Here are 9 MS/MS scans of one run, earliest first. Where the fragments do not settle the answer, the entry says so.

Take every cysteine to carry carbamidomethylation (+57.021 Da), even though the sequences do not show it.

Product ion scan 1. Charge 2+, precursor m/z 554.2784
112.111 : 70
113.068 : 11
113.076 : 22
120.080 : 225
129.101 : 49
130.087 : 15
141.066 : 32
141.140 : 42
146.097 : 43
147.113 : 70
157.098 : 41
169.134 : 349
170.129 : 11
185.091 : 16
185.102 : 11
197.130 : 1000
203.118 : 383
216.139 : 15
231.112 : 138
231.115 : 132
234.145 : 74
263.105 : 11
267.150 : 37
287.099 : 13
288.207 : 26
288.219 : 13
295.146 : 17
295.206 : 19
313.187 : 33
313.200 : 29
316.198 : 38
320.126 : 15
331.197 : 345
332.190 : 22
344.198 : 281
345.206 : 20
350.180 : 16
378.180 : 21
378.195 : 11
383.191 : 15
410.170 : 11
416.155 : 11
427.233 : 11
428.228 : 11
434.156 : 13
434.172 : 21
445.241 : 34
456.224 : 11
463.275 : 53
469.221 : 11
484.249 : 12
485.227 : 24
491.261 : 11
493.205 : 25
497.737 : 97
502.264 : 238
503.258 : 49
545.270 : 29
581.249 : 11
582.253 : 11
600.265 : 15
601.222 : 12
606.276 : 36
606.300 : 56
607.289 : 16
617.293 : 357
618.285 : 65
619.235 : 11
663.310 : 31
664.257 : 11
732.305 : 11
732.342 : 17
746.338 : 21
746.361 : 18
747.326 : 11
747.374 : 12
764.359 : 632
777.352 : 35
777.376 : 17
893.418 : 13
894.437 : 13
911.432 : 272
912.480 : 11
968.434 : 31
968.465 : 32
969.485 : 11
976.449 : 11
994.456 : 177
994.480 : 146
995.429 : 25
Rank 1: (+26)-LGFFDGNPSK (possible)
What each peak is:
  112.11 a1+
  120.08 imm F
  129.10 y1-H2O+
  130.09 y1-NH3+
  147.11 y1+
  157.10 int(PS-CO)
  169.13 a2+
  185.09 int(PS)
  197.13 b2+
  216.14 y2-H2O+
  234.15 y2+
  263.11 int(FD)
  267.15 int(FF-CO)
  287.10 int(DGN)
  295.15 int(FF)
  313.19 y3-H2O+
  316.20 a3+
  320.13 int(FDG)
  331.20 y3+
  344.20 b3+
  345.21 b3+ 13C
  410.17 int(FFD)
  427.23 y4-H2O+
  434.17 int(FDGN)
  445.24 y4+
  456.22 y8++
  463.28 a4+
  484.25 y5-H2O+
  485.23 y5-NH3+
  491.26 b4+
  502.26 y5+
  545.27 p-H2O++
  600.27 y6-NH3+
  606.30 b5+
  617.29 y6+
  663.31 b6+
  746.34 y7-H2O+
  747.33 y7-NH3+
  764.36 y7+
  777.35 b7+
  893.42 y8-H2O+
  911.43 y8+
  968.43 y9+

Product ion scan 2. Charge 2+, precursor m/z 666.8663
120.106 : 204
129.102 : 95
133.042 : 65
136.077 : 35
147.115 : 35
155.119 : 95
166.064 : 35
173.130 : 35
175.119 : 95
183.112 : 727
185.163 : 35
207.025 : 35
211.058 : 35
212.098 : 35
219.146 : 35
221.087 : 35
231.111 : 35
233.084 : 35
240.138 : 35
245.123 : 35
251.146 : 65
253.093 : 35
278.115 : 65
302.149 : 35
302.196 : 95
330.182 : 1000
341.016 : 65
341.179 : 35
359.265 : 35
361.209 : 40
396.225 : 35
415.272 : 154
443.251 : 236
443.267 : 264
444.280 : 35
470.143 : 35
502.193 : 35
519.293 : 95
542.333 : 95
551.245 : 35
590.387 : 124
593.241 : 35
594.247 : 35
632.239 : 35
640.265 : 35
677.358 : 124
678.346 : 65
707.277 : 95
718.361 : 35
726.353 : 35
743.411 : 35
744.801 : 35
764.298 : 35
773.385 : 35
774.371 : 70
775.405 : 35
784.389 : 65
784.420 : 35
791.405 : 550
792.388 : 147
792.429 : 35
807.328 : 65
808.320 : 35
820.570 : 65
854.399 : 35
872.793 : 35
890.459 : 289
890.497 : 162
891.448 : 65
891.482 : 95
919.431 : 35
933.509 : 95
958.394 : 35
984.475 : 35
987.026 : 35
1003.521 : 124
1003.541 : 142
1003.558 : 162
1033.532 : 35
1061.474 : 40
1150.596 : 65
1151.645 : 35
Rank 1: (+26)-VGFLVNSAASVSR (probable)
Precursor mass error: -1.3 ppm; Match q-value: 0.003; Residues the ladder does not order: V1-G2, A9-S12
What each peak is:
  155.12 a2+
  175.12 y1+
  183.11 b2+
  245.12 y2-NH3+
  330.18 b3+
  415.27 a4+
  443.27 b4+
  519.29 y5+
  542.33 b5+
  677.36 y7+
  743.41 b7+
  773.39 y8-H2O+
  774.37 y8-NH3+
  791.41 y8+
  890.46 y9+
  891.45 y9+ 13C
  1003.56 y10+

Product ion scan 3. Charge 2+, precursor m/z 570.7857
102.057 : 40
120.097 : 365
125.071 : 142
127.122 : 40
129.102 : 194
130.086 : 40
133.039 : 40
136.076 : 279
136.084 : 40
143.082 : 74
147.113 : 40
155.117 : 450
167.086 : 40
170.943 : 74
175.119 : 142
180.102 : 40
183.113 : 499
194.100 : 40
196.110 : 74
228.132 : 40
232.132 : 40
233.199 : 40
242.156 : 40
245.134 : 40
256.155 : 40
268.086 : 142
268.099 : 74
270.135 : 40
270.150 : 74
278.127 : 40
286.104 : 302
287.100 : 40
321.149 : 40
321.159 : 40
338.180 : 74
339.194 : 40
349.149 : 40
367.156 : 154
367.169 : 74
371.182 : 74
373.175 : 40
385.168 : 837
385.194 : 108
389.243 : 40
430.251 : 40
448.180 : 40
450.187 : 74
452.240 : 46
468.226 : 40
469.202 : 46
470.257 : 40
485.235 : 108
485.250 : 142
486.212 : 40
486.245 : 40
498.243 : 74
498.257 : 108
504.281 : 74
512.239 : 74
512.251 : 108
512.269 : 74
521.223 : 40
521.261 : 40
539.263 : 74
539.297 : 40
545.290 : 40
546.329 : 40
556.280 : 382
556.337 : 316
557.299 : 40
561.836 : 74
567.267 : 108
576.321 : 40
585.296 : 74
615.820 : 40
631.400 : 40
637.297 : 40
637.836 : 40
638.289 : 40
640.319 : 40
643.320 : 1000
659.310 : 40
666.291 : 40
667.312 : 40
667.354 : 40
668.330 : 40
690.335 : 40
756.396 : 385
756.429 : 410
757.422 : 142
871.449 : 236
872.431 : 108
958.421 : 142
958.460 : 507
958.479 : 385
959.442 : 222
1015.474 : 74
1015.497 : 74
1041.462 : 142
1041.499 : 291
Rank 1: (+26)-VGSDLSAFYR (probable)
Precursor mass error: -3.7 ppm; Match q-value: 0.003; Residues the ladder does not order: none
What each peak is:
  136.08 imm Y
  155.12 a2+
  175.12 y1+
  183.11 b2+
  242.16 a3+
  270.15 b3+
  321.16 y2-NH3+
  338.18 y2+
  367.16 b4-H2O+
  373.18 int(GSDL)
  385.17 b4+
  468.23 y3-NH3+
  469.20 int(SAFY)
  470.26 a5+
  485.25 y3+
  486.25 y3+ 13C
  498.26 b5+
  539.26 y4-NH3+
  556.28 y4+
  557.30 a6+
  567.27 b6-H2O+
  585.30 b6+
  643.32 y5+
  756.40 y6+
  871.45 y7+
  958.46 y8+
  1015.47 y9+

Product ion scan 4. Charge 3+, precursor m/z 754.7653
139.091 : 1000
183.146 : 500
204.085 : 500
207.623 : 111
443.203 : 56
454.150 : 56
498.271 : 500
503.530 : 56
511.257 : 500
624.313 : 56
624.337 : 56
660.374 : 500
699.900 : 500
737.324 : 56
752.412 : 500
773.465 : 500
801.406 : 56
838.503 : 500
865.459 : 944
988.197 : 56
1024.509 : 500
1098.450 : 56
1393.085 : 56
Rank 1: (+26)-DRVNIQLPGQQTLLITEVAK (unlikely)
What each peak is:
  511.26 b4+
  624.34 b5+
  660.37 y6+
  752.41 b6+
  773.47 y7+
  865.46 b7+

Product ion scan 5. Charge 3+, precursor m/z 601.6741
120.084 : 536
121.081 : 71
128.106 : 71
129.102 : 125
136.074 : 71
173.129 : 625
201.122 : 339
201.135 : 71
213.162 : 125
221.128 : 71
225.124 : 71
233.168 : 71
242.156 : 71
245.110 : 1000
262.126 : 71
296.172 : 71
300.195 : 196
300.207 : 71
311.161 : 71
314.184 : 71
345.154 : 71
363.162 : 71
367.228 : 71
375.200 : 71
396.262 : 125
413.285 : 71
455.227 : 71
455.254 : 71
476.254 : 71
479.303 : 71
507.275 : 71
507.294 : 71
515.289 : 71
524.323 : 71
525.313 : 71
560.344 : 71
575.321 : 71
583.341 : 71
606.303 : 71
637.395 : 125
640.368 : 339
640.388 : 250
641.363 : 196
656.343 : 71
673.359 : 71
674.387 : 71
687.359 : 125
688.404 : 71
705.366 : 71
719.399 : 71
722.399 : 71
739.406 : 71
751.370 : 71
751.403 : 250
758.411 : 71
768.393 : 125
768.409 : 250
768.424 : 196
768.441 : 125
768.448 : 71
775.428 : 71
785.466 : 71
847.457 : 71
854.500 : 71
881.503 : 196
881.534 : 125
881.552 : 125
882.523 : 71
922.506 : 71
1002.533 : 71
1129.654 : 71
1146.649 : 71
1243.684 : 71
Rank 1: SLVLFNTFLQGKPLPE (confident)
Elemental formula: C86H135N19O23; Precursor mass error: +1.5 ppm; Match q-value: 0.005; Residues the ladder does not order: S1-L2, P13-L14, P15-E16
What each peak is:
  173.13 a2+
  201.12 b2+
  213.16 int(LV)
  245.11 y2+
  300.20 b3+
  314.18 int(QGK)
  345.15 int(FNT-H2O)
  363.16 int(FNT)
  375.20 int(LFN)
  396.26 int(GKPL)
  413.29 b4+
  455.25 y4+
  476.25 int(LFNT)
  560.34 b5+
  583.34 y5+
  640.37 y6+
  641.36 y6+ 13C
  674.39 b6+
  687.36 y12-NH3++
  751.40 y7-NH3+
  758.41 b7-NH3+
  768.42 y7+
  775.43 b7+
  881.50 y8+
  922.51 b8+
  1129.65 y10+
  1146.65 b10-NH3+
  1243.68 y11+

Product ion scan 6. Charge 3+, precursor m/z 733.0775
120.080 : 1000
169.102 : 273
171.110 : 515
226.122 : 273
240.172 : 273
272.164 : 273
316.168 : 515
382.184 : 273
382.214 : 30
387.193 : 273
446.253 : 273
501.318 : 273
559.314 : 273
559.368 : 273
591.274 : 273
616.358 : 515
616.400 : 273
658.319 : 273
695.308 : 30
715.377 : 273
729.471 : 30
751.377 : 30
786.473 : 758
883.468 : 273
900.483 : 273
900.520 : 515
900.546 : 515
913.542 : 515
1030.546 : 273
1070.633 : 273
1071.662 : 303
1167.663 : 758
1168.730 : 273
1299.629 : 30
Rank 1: AVTPAFAPQFPGLNGLGLSIAR (possible); else AVTPAFAPQFPGLNGLGLSLAR (possible)
Leucine and isoleucine cannot be told apart here.
What each peak is for the first candidate:
  120.08 imm F
  171.11 b2+
  226.12 int(PQ)
  272.16 b3+
  316.17 int(PAF)
  382.21 int(PGLN)
  559.37 y5+
  616.36 y6+
  729.47 y7+
  786.47 y8+
  883.47 b9+
  900.52 y9+
  1030.55 b10+
  1070.63 y11+
  1167.66 y12+

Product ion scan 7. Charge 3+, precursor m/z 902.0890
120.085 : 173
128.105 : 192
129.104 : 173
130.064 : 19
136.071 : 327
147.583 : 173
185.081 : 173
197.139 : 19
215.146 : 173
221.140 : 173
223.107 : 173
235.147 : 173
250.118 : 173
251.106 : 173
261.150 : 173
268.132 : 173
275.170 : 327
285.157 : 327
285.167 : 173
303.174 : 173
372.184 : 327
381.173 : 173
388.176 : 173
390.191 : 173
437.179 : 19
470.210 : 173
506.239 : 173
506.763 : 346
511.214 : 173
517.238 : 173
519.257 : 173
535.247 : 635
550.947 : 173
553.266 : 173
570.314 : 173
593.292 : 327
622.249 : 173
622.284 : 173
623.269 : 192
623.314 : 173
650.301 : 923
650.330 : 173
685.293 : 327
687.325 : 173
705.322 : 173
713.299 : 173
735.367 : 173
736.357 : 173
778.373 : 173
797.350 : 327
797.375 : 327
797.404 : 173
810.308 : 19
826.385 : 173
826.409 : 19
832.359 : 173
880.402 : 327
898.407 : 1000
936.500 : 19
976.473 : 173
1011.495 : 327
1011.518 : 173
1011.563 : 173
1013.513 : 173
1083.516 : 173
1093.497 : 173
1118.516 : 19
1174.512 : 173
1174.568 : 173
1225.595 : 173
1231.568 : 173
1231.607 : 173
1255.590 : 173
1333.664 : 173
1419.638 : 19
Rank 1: (ac)-LFSYCLPSTSSSTGYLTFGSGGGTSK (probable)
Elemental formula: C119H178N28O42S; Precursor mass error: +2.9 ppm; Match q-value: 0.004; Residues the ladder does not order: L1-F2, P7-S11, S12-T13, G21-K26
What each peak is:
  128.11 a1+
  129.10 y1-H2O+
  223.11 int(SY-CO)
  251.11 int(SY)
  275.17 a2+
  285.16 b2-H2O+
  303.17 b2+
  372.18 b3-H2O+
  390.19 b3+
  437.18 int(YCL)
  506.24 y6+
  535.25 b4-H2O+
  553.27 b4+
  593.29 y7+
  650.30 y8+
  685.29 a5+
  713.30 b5+
  797.38 y9+
  826.39 b6+
  880.40 y10-H2O+
  898.41 y10+
  1011.52 y11+
  1093.50 b9-H2O+
  1174.57 y12+
  1231.61 y13+
  1419.64 y15+

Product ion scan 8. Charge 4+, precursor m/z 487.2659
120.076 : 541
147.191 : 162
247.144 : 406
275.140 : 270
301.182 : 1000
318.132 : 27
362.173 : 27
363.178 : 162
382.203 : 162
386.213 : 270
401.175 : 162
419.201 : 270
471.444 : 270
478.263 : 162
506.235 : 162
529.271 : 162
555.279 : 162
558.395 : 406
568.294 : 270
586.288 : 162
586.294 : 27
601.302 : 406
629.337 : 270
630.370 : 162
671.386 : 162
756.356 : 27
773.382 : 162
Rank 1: (+26)-TFSGSIPGINFGLASGLPGK (possible)
What each peak is:
  247.14 a2+
  275.14 b2+
  301.18 y3+
  362.17 b3+
  401.18 b4-H2O+
  419.20 b4+
  506.24 b5+
  529.27 int(PGINF)
  586.29 int(PGINFG)
  601.30 b6-H2O+
  629.34 y7+
  773.38 b8+

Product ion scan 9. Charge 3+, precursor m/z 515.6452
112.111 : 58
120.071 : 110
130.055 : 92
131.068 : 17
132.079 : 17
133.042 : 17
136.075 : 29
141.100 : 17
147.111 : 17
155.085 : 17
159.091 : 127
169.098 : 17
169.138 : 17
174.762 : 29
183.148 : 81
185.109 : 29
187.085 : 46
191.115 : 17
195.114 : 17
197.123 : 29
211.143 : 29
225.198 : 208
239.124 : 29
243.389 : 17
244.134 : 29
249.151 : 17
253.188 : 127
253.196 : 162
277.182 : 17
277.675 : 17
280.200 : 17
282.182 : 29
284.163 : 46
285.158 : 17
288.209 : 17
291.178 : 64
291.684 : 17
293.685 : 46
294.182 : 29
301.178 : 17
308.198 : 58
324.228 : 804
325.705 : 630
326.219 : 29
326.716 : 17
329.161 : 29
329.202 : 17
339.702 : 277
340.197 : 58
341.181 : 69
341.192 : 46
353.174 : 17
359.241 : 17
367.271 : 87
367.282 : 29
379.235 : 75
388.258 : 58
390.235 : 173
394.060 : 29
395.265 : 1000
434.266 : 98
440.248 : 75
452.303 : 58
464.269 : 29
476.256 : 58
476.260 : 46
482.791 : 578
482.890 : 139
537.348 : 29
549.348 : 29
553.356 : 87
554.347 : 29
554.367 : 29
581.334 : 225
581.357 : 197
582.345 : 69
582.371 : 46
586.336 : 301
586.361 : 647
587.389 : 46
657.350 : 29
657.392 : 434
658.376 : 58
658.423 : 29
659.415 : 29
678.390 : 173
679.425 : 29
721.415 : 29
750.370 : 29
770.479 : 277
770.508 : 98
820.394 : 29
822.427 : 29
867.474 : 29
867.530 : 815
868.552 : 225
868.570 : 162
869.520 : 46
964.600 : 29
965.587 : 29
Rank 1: (+26)-ILAAWPPIAPVSGVK (probable)
Precursor mass error: +0.7 ppm; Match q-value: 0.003; Residues the ladder does not order: I1-L2, P10-V11, S12-V14
What each peak is:
  112.11 a1+
  141.10 int(AP-CO)
  147.11 y1+
  159.09 imm W
  169.10 int(AP)
  183.15 int(PI-CO)
  195.11 int(PP)
  211.14 int(PI)
  225.20 a2+
  253.19 b2+
  282.18 int(PIA)
  284.16 int(PVS)
  285.16 y6-NH3++
  293.69 y6++
  294.18 y6++ 13C
  308.20 int(PPI)
  324.23 b3+
  329.16 int(AAW)
  329.20 y7++
  341.18 int(PVSG)
  367.27 a4+
  379.24 int(PPIA)
  390.24 y4+
  395.27 b4+
  434.27 y9++
  440.25 int(PVSGV)
  482.79 y10++
  553.36 a5+
  554.37 a5+ 13C
  581.33 b5+
  582.35 b5+ 13C
  586.36 y6+
  657.39 y7+
  678.39 b6+
  770.48 y8+
  867.53 y9+
  964.60 y10+
  965.59 y10+ 13C

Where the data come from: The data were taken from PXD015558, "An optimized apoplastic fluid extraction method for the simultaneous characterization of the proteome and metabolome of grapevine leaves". Derived from Vitis vinifera. The study optimises a vacuum-infiltration-centrifugation method to extract apoplastic fluid from grapevine leaves for simultaneous proteome and metabolome profiling. Two cultivars, Trincadeira and Regent, were sampled from clonal plants. Proteins were fractionated by 1D gel and digested in-gel. Apoplastic fluid from vacuum-infiltrated leaves; proteins precipitated with ammonium acetate in methanol, separated by 1D gel into two fractions, in-gel trypsin digestion; nanoLC425 Eksigent coupled to a TripleTOF 6600, search against NCBI Vitis vinifera. The protease used was trypsin. The instrument in this experiment was TripleTOF 6600.